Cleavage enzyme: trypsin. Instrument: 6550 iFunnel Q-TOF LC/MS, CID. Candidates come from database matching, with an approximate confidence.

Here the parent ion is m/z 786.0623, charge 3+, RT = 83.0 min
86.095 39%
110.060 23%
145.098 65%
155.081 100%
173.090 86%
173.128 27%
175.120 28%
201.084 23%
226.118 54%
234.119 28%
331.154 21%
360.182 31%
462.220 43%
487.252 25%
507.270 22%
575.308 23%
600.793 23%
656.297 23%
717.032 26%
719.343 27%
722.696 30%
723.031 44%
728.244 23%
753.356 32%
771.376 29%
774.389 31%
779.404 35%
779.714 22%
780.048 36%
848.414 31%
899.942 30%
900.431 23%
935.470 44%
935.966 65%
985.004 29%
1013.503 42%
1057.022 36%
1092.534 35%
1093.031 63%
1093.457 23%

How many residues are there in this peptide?
Its length is 23 residues.

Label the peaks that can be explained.
175.120 = y1 +R, 462.220 = y4 +TGE, 575.308 = y5 +L, 848.414 = y7 +SW, 771.376 = y14++, 899.942 = y16++ +TR, 935.470 = y17++ +A, 985.004 = y18++ +V, 1013.503 = y19++ +G, 1057.022 = y20++ +S, 1092.534 = y21++ +A, 173.090 = b2 +AT, 331.154 = b4 +AS, 487.252 = b6 +GV, 507.270 = b11++, 155.081 = b2-H2O, 226.118 = b3-H2O, 145.098 = a2, 780.048 = precursor-H2O+++, 86.095 = immonium L/I, 935.966 = y17++ isotope, 1093.031 = y21++ isotope

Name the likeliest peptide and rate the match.
ATASGVATRPTSGGFFSWLTGER
ID confidence: secure, 99%

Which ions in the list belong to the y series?
y1, y4, y5, y7, y14, y16, y17, y18, y19, y20 and y21.